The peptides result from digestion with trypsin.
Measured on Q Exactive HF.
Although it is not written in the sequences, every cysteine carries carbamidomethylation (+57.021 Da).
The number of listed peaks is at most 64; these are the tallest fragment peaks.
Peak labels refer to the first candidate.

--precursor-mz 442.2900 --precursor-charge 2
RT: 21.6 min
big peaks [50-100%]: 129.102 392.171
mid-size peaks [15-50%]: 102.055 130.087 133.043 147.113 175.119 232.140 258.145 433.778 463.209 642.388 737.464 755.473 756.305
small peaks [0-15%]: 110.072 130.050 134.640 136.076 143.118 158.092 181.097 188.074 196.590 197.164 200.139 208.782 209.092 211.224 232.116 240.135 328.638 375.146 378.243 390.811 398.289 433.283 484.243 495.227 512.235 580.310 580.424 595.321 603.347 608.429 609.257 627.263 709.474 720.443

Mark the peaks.
102.055 [imm. E], 129.102 [y1-H2O], 130.087 [y1-NH3], 147.113 [y1], 258.145 [y2-H2O], 378.243 [y6 2+], 398.289 [b3], 433.283 [precursor-H2O 2+], 433.778 [precursor-NH3 2+], 608.429 [b5], 642.388 [y5], 709.474 [a6], 720.443 [b6-NH3], 737.464 [b6], 755.473 [y6]

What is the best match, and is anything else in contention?
KIRPLEK
ID confidence: highly likely

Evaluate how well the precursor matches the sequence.
Error +0.4 ppm vs. calculated m/z 442.2898.